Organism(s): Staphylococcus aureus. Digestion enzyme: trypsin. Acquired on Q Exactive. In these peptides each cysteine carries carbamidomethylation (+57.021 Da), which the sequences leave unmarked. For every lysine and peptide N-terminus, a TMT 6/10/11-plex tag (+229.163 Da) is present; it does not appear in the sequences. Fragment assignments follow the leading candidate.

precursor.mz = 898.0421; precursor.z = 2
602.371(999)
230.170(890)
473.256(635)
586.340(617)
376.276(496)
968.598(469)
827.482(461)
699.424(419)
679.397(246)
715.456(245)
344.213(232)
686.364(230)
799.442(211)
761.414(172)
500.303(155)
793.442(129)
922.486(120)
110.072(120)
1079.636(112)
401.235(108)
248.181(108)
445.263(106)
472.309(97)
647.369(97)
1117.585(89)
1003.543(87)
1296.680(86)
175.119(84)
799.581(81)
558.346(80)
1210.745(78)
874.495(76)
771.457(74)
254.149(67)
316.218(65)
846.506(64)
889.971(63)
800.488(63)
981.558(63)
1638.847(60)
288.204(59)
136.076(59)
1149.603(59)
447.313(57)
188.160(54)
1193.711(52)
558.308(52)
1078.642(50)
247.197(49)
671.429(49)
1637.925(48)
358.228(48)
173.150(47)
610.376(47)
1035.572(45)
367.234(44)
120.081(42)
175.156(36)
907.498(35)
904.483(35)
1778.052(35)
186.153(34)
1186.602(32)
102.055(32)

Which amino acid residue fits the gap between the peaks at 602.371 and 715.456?
The step is 113.085; leucine or isoleucine (L/I) has residue mass 113.084 and matches it.

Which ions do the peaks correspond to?
  376.276 y1
  602.371 y3
  715.456 y4
  968.598 y7
  344.213 b1
  473.256 b2
  586.340 b3
  699.424 b4
  827.482 b5
  981.558 b7
  1193.711 b9
  1078.642 y8-H2O
  1079.636 y8-NH3
  316.218 a1
  445.263 a2
  558.346 a3
  671.429 a4
  254.149 int. PGV
  367.234 int. PGVL
  102.055 imm(E)
  230.170 whole tag

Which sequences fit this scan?
NEIIQPGVLPEK
Certainty: 0.99